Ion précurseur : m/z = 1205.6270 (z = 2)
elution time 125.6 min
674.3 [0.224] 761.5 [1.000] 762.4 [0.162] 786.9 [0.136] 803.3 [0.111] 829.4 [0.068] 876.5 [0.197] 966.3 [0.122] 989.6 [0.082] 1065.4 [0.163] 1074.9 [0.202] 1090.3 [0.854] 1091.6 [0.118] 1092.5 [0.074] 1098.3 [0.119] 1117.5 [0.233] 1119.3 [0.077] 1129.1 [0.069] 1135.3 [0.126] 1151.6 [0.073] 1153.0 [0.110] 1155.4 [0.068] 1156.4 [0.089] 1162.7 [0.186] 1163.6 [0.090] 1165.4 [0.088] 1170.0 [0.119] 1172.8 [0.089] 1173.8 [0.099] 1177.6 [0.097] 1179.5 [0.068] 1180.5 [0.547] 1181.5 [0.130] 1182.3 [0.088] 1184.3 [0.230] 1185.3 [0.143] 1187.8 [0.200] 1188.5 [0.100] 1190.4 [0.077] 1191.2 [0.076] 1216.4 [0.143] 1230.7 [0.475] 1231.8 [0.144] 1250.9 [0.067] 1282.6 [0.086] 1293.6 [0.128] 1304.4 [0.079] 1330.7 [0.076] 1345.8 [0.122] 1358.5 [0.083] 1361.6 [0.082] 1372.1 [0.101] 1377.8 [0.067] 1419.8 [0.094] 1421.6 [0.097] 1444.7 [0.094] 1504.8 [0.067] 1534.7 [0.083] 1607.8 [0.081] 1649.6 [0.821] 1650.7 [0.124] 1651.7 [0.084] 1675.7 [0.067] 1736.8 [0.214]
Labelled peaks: 674.3 -> b4; 761.5 -> y7; 762.4 -> y7 M+1; 803.3 -> b5; 876.5 -> y8; 966.3 -> b6; 989.6 -> y9; 1065.4 -> b7; 1117.5 -> y11; 1162.7 -> b8-H2O; 1163.6 -> b8-H2O M+1; 1180.5 -> b8; 1181.5 -> b8 M+1; 1230.7 -> y12; 1231.8 -> y12 M+1; 1293.6 -> b9; 1345.8 -> y13; 1421.6 -> b11; 1444.7 -> y14; 1534.7 -> b12; 1607.8 -> y15; 1649.6 -> b13; 1650.7 -> b13 M+1; 1736.8 -> y16
First choice: [TMT6plex]-EEADEYVDIGALN[Deamidated]GIFVLGR
Confidence: 90%
Modifications: a TMT 6/10/11-plex tag on the N-terminus and deamidation on N13
Calculated mass: 2409.2267 Da
Error: +5.3 ppm
Share of listed intensity explained: 54%
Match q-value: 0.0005
Source protein: ATP-citrate synthase (Acly, Q91V92)
Residues: 1036-1055
Organism: Mus musculus
Measured neutral mass: 2409.239 Da
Stretches of unproven order: E1-D4, G10-A11, G14-R20

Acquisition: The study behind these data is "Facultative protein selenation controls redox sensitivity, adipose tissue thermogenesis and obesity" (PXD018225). Sample: Mus musculus. Digestion protease: trypsin. Instrument = LTQ Orbitrap Velos; fragmentation = CID. Fragments were measured at unit resolution, so match them within 0.5 m/z.